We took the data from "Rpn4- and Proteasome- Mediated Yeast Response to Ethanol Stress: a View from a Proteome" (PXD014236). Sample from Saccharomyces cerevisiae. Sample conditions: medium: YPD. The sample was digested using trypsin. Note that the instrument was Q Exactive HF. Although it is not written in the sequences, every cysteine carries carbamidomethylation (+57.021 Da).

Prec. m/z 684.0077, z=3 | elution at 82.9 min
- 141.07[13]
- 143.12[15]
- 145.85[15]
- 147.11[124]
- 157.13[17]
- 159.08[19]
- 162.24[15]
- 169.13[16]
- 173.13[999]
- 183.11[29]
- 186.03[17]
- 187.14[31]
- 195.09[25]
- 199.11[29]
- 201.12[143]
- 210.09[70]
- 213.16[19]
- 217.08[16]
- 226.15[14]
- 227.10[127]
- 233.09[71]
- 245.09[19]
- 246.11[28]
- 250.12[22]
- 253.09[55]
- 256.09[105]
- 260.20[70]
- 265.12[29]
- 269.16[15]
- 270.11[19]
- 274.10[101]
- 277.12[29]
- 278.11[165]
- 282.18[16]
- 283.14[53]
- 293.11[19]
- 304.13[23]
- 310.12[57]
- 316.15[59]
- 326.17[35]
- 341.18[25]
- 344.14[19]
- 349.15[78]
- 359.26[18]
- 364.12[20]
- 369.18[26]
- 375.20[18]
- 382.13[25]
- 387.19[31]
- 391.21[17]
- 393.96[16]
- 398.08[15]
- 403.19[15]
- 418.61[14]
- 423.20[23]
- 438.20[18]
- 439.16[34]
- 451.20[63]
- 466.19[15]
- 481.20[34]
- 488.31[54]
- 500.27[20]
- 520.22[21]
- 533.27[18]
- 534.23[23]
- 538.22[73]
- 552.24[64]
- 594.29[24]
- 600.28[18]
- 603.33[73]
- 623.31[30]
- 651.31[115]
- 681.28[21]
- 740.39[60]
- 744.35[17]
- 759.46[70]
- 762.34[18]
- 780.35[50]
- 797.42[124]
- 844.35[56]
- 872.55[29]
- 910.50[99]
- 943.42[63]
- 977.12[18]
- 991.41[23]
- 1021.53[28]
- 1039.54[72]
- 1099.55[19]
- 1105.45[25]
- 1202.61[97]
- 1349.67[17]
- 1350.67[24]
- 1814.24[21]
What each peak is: a2 (173.13), b2 (201.12), y1 (147.11), y7 (797.42), int DGT-H2O (256.09), int DGT (274.10), y8 (910.50), y10 (1202.61), y5 (603.33), y9 (1039.54), y2 (260.20), y6 (740.39), b3 (316.15), int GHD (310.12), int HD (253.09), y4 (488.31), int GHDE (439.16), int HDEV (481.20), int LDGT (387.19), int YE-CO (265.12), b2-H2O (183.11), y9-H2O (1021.53), int GH (195.09), int HDE (382.13), y11+i (1350.67), int LGHD (423.20), int HDE-H2O (364.12), int GT (159.08), int VL (213.16), int YE (293.11), int DEV (344.14), y3 (359.26), int LNF (375.20), y11 (1349.67), int GT-H2O (141.07)
Possible identities:
- SLDGTLNFYELGHDEVLK - 99%
Chemical formula: C92H140N22O31 | Monoisotopic mass: 2049.0055 Da | Precursor error: -2.1 ppm | Backbone bonds with an ion: 13 of 17 | Cleavage: one end was not made by the enzyme | Order not shown by the fragments: S1-L2, G4-N7